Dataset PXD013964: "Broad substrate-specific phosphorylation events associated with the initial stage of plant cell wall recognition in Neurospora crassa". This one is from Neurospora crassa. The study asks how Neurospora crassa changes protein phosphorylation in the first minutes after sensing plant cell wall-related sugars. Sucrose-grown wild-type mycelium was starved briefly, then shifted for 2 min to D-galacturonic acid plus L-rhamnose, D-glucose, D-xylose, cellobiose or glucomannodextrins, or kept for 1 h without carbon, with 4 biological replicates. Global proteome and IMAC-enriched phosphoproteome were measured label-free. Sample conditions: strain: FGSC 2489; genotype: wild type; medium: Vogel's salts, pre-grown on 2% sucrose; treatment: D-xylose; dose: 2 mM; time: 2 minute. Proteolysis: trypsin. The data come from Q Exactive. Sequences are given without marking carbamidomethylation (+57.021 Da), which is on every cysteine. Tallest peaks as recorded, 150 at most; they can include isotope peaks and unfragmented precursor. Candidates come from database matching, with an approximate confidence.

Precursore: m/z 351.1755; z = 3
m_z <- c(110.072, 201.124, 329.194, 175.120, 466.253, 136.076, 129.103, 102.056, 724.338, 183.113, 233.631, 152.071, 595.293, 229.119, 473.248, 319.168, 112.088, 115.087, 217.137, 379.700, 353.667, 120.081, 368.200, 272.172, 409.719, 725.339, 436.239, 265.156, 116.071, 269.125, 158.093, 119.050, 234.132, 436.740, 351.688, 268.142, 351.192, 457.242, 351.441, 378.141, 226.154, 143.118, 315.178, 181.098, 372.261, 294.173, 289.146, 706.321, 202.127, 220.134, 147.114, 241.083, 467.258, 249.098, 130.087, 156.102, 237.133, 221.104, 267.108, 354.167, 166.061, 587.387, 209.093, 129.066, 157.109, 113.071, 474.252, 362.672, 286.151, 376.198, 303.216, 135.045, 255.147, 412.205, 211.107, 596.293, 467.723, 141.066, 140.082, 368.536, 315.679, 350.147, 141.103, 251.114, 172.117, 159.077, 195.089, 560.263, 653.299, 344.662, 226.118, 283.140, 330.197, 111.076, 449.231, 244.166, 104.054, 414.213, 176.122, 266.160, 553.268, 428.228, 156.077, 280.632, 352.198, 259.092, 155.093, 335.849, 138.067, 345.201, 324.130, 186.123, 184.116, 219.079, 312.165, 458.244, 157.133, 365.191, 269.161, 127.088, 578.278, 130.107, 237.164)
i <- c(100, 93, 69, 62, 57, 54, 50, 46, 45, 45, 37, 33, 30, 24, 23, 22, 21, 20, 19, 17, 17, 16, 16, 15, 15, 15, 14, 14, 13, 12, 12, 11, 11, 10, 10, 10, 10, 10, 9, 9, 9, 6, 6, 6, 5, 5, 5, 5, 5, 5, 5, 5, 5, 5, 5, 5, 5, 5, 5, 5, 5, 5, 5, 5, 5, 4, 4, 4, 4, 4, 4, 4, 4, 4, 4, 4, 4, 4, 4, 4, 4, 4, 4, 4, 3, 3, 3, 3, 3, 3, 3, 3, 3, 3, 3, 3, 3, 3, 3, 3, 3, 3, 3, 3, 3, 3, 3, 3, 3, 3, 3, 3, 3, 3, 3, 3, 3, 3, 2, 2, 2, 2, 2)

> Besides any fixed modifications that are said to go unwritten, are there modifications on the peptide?
No.

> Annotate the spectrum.
imm(E) 102.056, imm(H) 110.072, imm(H) iso1 111.076, imm(R-NH3) 112.088, y1-H2O 157.109, y1-NH3 158.093, y1 175.120, y1 iso1 176.122, HG internal 195.089, a2 201.124, a2 iso1 202.127, b2-H2O 211.107, b2 229.119, y4++ 233.631, y4++ iso1 234.132, EE-H2O internal 241.083, EH-H2O internal 249.098, y2-NH3 255.147, EE internal 259.092, EH internal 267.108, y2 272.172, y5-H2O++ 289.146, y3-NH3 312.165, EHG internal 324.130, y3 329.194, y3 iso1 330.197, y6-H2O++ 353.667, y6-H2O++ iso1 354.167, y6++ 362.672, y7++ 412.205, y4-NH3 449.231, y4 466.253, y4 iso1 467.258, y8-H2O++ 467.723, y5 595.293, y5 iso1 596.293, y6-H2O 706.321, y6 724.338, y6 iso1 725.339

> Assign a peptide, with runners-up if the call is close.
VEVEEHGPR
P(correct): 0.99

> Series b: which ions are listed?
b2.

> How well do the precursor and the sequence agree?
The calculated m/z equals 351.1771; accordingly, the error equals -4.5 ppm.

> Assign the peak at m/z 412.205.
Ion y7++ is the peak at m/z 412.205: the last 7 residues (VEEHGPR), charge 2+.

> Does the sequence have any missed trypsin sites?
No missed cleavages.